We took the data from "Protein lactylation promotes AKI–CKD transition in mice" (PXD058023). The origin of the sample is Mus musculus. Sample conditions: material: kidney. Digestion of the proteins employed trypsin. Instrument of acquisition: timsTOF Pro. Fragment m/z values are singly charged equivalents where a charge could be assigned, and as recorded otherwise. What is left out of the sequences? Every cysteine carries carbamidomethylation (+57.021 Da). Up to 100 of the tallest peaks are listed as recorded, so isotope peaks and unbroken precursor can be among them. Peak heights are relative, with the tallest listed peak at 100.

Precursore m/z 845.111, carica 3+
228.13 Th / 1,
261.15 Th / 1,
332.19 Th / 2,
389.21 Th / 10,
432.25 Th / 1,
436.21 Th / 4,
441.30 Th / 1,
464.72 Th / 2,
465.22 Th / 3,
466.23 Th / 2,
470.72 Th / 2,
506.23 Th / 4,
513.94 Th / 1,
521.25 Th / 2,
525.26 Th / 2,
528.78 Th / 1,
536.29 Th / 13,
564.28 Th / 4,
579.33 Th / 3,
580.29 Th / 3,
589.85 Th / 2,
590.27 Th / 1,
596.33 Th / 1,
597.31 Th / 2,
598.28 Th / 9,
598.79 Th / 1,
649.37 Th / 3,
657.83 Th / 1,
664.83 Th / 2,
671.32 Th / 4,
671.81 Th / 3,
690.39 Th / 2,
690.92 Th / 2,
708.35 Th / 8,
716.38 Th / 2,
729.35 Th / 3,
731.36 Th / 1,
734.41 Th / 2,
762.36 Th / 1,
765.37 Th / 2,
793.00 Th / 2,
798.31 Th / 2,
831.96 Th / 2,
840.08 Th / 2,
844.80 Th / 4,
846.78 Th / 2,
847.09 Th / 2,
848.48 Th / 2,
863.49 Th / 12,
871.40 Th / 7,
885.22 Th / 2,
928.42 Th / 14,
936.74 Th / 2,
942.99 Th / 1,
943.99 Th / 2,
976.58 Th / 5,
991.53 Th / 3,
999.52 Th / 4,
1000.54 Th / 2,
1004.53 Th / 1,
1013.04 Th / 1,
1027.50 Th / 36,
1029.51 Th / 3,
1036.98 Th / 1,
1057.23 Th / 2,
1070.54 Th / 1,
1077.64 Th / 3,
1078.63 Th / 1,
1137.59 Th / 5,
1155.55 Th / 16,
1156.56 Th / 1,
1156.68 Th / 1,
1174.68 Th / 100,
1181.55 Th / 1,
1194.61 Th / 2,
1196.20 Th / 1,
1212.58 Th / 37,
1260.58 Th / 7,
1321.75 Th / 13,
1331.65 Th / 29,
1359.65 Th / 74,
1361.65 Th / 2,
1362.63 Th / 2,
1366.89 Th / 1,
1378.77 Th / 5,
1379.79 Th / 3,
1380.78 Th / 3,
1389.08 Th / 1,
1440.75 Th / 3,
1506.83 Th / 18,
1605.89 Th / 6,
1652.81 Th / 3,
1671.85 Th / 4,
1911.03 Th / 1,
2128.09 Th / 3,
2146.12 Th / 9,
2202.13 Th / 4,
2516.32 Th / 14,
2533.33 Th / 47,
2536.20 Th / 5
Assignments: {"1174.68": "y10", "1359.65": "b13", "2533.33": "parent", "1212.58": "b12", "1027.50": "b10", "1331.65": "a13", "1506.83": "y13", "1155.55": "b11", "928.42": "b9", "1321.75": "y11", "536.29": "y5", "863.49": "y7", "389.21": "y4", "598.28": "b12-NH3(2+)", "708.35": "b7", "871.40": "b8", "1605.89": "y14", "976.58": "y8", "1378.77": "y12", "671.32": "b13-H2O(2+)", "2202.13": "b20", "999.52": "b18(2+)", "506.23": "b5-NH3", "436.21": "b8(2+)", "580.29": "b6", "1652.81": "b16-H2O", "671.81": "b13-NH3(2+)", "1379.79": "y12 iso1", "649.37": "y6", "1077.64": "y9", "2128.09": "b19-NH3", "579.33": "y10-NH3(2+)", "466.23": "b4", "831.96": "y15(2+)", "332.19": "y3", "464.72": "b9(2+)", "432.25": "y7(2+)", "261.15": "y2", "942.99": "b17(2+)", "1156.56": "b11 iso1", "1156.68": "y10-H2O"}
Proposed sequence: HQSLGGQYGVQGFPTIK[+86.0368]IFGANK
Est. probability: 0.90
Matched intensity: 78%
Source protein: Protein disulfide-isomerase A6 (Pdia6, Q922R8)
Organism: Mus musculus
Measured neutral mass: 2532.311 Da
Stretches of unproven order: H1-L4, N22-K23